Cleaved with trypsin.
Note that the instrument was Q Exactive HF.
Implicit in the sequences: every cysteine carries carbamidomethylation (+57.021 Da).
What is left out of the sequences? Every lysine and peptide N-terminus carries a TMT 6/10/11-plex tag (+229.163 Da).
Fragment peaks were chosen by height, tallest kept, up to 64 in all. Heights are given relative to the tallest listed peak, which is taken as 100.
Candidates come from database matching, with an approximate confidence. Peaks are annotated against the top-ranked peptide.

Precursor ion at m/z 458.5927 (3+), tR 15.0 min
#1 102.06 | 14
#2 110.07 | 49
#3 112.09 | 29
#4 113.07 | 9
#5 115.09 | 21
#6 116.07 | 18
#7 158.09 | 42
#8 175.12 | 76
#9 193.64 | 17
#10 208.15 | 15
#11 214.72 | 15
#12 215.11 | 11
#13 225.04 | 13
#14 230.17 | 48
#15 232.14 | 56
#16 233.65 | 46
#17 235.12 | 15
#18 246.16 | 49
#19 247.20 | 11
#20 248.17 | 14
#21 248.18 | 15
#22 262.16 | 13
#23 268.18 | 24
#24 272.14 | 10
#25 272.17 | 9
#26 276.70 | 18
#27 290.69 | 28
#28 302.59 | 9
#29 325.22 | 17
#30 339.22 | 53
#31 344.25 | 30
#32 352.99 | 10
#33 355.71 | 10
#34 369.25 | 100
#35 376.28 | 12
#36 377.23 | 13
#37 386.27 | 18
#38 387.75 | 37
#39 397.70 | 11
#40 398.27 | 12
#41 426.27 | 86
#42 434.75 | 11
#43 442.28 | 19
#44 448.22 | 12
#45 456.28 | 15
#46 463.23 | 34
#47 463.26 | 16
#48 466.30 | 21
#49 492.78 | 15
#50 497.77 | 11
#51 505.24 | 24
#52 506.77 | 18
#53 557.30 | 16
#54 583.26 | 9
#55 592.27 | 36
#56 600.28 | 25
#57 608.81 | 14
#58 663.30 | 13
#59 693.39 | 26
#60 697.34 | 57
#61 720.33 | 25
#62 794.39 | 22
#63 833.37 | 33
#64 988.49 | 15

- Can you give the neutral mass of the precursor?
  The neutral mass is 1372.756 Da, from (m/z − 1.00728) × 3.

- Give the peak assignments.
  175.12 y1 +R; 463.23 y4 +SSN; 600.28 y5 +H; 697.34 y6 +P; 794.39 y7 +P; 397.70 y7^2+; 988.49 y9 +PP; 386.27 b1 +R; 193.64 b1^2+; 290.69 b3^2+ +PP; 339.22 b4^2+ +P; 387.75 b5^2+ +P; 456.28 b6^2+ +H; 158.09 y1-NH3; 272.14 y2-NH3; 583.26 y5-NH3; 466.30 b2-NH3; 233.65 b2-NH3^2+; 110.07 Imm-H; 112.09 Imm-R-NH3; 230.17 whole tag

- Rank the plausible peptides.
  1) RPPPPHSSNR - 99%

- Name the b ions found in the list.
  b1, b3, b4, b5 and b6.

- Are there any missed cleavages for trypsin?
  No.

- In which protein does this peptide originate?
  Phosphatidylinositol 4,5-bisphosphate 5-phosphatase A (Inpp5j, P59644), residues 97 to 106.

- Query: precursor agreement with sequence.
  The theoretical value, m/z 458.5915, yields a relative error of +2.6 ppm.